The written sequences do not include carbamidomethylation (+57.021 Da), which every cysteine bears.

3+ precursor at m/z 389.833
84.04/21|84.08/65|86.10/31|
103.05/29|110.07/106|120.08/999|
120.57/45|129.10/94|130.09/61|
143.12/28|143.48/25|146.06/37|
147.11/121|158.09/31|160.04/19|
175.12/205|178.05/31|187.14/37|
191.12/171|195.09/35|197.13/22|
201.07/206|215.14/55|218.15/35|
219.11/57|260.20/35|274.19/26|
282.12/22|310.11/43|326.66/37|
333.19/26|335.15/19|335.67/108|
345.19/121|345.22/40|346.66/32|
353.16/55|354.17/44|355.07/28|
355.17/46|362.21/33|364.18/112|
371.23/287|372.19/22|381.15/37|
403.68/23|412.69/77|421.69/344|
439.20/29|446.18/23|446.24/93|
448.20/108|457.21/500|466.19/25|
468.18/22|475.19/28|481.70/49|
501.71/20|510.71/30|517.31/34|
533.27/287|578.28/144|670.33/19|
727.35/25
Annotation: no ion series assigned
Likeliest peptide: unknown

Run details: Taxon: Caenorhabditis elegans. Recorded for this sample: treatment: BS3 cross-linking; dose: 0.5 mM BS3; extract: in-gel trypsin digest of cross-linked bands. The proteins underwent trypsin digestion. Tandem mass spectra were obtained on Orbitrap Ascend.